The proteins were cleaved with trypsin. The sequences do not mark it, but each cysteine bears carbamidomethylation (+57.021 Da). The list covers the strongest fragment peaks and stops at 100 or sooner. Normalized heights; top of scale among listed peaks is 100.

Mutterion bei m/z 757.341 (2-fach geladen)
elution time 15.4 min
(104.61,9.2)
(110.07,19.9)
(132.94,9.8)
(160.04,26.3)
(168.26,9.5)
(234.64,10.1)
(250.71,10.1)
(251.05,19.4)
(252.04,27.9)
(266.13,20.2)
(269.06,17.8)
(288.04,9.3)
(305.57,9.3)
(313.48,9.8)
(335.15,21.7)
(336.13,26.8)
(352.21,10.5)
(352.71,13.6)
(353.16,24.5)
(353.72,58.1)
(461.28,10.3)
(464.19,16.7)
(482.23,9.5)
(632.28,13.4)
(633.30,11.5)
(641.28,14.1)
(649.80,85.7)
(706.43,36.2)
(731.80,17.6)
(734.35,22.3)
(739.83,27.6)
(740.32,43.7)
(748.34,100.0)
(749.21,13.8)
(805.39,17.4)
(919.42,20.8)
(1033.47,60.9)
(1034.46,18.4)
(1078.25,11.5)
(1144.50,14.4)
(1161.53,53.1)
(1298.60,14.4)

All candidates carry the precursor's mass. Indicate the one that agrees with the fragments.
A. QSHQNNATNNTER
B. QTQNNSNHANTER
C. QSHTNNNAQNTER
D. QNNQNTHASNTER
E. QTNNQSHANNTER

The answer is A. How many b and y ions match? 9 for A, 0 for B, 4 for C, 0 for D and 1 for E.

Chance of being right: 99%
Matched peaks: precursor-H2O(2+) = 748.34 | y11(2+) = 649.80 | y9 = 1033.47 | y10 = 1161.53 | b3-NH3 = 336.13 | b3 = 353.16 | y6 = 734.35 | b3-H2O = 335.15 | y8 = 919.42 | internal HQ = 266.13 | imm H = 110.07 | y7 = 805.39 | b4-NH3 = 464.19 | y10-NH3 = 1144.50 | y11 = 1298.60 | y11-NH3(2+) = 641.28 | y5 = 633.30